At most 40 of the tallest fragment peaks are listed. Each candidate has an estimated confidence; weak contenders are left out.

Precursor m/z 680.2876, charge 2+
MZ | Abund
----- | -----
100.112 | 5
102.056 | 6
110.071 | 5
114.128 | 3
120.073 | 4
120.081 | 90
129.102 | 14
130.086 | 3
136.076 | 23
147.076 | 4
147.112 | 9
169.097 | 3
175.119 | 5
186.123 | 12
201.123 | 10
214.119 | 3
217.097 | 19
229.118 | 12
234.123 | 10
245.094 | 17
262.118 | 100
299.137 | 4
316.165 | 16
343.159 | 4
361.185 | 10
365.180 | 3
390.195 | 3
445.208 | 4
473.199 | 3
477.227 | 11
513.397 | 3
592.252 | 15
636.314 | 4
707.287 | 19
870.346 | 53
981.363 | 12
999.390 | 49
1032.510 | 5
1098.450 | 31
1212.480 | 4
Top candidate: FNVEYDDSQDK [confident]
Modified residues: none | Matched intensity: 86% | Backbone bonds with an ion: 10 of 10 | From protein: Carbonic anhydrase 2 (CA2, P00921) | Taxon: Bos taurus | Observed mass: 1358.561 Da | Cleavage: one end was not made by the enzyme | Order not shown by the fragments: none
Interpreted peaks:
| m/z | ion |
|---|---|
| 102.056 | imm E |
| 120.081 | imm F |
| 129.102 | y1-H2O |
| 130.086 | y1-NH3 |
| 136.076 | imm Y |
| 147.112 | y1 |
| 186.123 | internal-NV-CO |
| 201.123 | internal-VE-CO |
| 214.119 | internal-NV |
| 229.118 | internal-VE |
| 234.123 | a2 |
| 245.094 | b2-NH3 |
| 262.118 | b2 |
| 343.159 | internal-NVE |
| 361.185 | b3 |
| 390.195 | y3 |
| 473.199 | b4-NH3 |
| 477.227 | y4 |
| 592.252 | y5 |
| 707.287 | y6 |
| 870.346 | y7 |
| 981.363 | y8-H2O |
| 999.390 | y8 |
| 1098.450 | b9 |
| 1212.480 | y10 |

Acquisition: The sample derives from Mus musculus. The sample: material: brain. Enzyme: trypsin. Instrument for these spectra: Q Exactive.